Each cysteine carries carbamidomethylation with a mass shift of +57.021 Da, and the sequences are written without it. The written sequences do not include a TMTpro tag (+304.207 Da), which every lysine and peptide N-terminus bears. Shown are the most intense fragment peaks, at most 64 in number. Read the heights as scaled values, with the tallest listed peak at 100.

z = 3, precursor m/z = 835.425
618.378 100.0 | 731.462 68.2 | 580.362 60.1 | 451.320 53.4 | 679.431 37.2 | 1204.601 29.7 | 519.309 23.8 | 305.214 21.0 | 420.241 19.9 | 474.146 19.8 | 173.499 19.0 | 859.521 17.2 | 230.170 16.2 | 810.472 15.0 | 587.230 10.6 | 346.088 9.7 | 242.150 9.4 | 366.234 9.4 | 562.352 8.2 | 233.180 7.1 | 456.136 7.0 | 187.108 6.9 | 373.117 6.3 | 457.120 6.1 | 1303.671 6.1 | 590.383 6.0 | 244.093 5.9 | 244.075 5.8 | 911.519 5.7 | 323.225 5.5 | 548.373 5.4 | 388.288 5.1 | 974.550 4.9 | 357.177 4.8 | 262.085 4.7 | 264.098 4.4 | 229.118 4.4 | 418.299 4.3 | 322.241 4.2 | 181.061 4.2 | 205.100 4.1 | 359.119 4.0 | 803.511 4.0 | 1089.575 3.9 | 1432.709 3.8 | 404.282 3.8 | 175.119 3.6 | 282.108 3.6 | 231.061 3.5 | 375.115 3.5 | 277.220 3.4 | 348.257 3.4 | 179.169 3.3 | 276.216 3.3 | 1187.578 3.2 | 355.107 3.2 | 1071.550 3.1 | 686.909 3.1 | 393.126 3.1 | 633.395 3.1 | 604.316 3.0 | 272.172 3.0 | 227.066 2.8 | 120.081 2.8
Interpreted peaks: 618.378 -> b3, 731.462 -> b4, 580.362 -> y2, 451.320 -> y1, 679.431 -> y3, 1204.601 -> b8, 519.309 -> b2, 305.214 -> tag ion, 420.241 -> b1, 474.146 -> internal QDDD, 859.521 -> b5, 810.472 -> y4, 346.088 -> internal DDD, 242.150 -> internal IQ, 562.352 -> y2-H2O, 1303.671 -> b9, 590.383 -> a3, 244.093 -> internal QD, 244.075 -> internal CT-H2O, 911.519 -> y5, 974.550 -> b6, 357.177 -> internal IQD, 262.085 -> internal CT, 229.118 -> internal VE, 359.119 -> internal QDD, 1089.575 -> b7, 1432.709 -> b10, 231.061 -> internal DD, 375.115 -> internal CTM-H2O, 1187.578 -> b8-NH3, 1071.550 -> y6, 393.126 -> internal CTM
Likeliest peptide: DVVIQDDDVECTMVEK isolated at M+1 (fairly high)
Calculated monoisotopic mass: 2502.2479 Da
Intensity explained: 76%
Bonds covered: 15 of 15
Residues whose order the peaks leave open: none

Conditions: Species of origin: Rattus norvegicus. Experimental condition: material: whole brain. Digest: trypsin. Note that the data were acquired on Orbitrap Fusion with HCD fragmentation.